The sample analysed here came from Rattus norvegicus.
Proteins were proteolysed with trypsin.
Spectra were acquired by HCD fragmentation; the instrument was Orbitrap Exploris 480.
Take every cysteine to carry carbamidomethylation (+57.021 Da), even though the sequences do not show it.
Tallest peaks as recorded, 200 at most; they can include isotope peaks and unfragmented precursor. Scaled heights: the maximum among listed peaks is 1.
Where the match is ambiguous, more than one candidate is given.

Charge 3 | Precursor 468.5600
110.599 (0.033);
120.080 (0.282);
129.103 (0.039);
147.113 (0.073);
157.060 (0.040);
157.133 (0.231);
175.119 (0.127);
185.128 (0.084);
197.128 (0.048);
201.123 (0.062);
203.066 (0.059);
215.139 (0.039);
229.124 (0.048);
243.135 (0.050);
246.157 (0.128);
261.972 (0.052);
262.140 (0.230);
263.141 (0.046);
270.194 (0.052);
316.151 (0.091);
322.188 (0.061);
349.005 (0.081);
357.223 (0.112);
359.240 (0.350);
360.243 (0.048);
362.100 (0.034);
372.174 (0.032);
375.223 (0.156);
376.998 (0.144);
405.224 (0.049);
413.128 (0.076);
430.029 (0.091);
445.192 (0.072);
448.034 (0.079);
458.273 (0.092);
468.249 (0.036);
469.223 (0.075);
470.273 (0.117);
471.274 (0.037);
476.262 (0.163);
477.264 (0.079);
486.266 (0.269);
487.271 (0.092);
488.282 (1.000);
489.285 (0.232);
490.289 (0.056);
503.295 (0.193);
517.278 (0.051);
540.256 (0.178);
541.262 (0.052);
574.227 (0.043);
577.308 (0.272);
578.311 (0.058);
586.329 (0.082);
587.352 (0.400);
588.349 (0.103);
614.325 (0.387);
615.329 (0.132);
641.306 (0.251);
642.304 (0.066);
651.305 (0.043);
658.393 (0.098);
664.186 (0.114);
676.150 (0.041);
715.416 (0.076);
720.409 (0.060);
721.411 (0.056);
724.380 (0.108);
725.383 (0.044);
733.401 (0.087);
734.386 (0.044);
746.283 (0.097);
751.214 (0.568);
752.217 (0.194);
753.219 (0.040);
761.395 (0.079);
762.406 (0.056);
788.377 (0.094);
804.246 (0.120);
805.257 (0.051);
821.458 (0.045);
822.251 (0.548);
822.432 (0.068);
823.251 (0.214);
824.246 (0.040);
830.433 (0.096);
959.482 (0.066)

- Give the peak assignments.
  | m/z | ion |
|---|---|
| 175.119 | y1 |
| 203.066 | b2 |
| 246.157 | y2 |
| 316.151 | b3 |
| 359.240 | y3 |
| 360.243 | y3 13C |
| 372.174 | IEE internal |
| 445.192 | b4 |
| 470.273 | y4-H2O |
| 471.274 | y4-H2O 13C |
| 488.282 | y4 |
| 489.285 | y4 13C |
| 490.289 | y4 13C2 |
| 574.227 | b5 |
| 587.352 | y5 |
| 658.393 | y6 |
| 715.416 | y7 |
| 746.283 | b7 |
| 830.433 | y8 |
| 959.482 | y9 |

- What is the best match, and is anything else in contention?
  * SDIEEN[+0.9840]GAVEIAR, confident, 99%

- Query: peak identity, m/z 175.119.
  The ion y1 gives the peak at m/z 175.119; it corresponds to the last residue (R), charge 1+.